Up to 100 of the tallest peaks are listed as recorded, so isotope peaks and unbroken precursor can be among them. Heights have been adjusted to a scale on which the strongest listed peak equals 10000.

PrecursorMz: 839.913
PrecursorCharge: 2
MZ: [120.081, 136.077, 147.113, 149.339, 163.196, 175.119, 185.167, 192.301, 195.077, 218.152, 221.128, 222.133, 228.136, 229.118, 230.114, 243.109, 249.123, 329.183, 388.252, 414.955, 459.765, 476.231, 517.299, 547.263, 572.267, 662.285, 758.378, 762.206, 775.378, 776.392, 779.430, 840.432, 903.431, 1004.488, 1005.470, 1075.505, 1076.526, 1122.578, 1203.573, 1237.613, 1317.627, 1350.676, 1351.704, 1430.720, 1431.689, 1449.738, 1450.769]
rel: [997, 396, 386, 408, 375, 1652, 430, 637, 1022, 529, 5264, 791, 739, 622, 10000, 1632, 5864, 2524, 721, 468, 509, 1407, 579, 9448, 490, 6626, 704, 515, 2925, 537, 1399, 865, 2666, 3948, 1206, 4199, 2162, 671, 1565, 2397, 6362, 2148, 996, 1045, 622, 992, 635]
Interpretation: TFINQATQIN[Deamidated]AWDR
Est. probability: 99%
Close rivals: none found
Modified residues: deamidation on N10 | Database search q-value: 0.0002 | Observed mass: 1677.811 Da
Peaks accounted for: 230.11 is TQ internal, 547.26 is y4, 662.29 is y5, 1317.63 is y11, 249.12 is b2, 221.13 is a2, 1075.51 is y9, 1004.49 is y8, 775.38 is y6, 903.43 is y7, 175.12 is y1, 243.11 is NQ internal, 1203.57 is y10, 476.23 is y3, 1430.72 is y12, 120.08 is imm F, 222.13 is a2 isotope, 228.14 is IN internal, 758.38 is b7-H2O, 229.12 is IN[Deamidated] internal, 776.39 is b7

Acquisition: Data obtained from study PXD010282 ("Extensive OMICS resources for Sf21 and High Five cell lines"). Species listed for the study: Spodoptera frugiperda and Trichoplusia ni. Experimental condition: strain: High Five; material: cells; extract: tryptic peptides, high pH reversed-phase prefractionated; method: MaxQuant Andromeda peak list, HCD FTMS. The protease used was trypsin. Charge deconvolution was applied to those fragments whose charge was readable.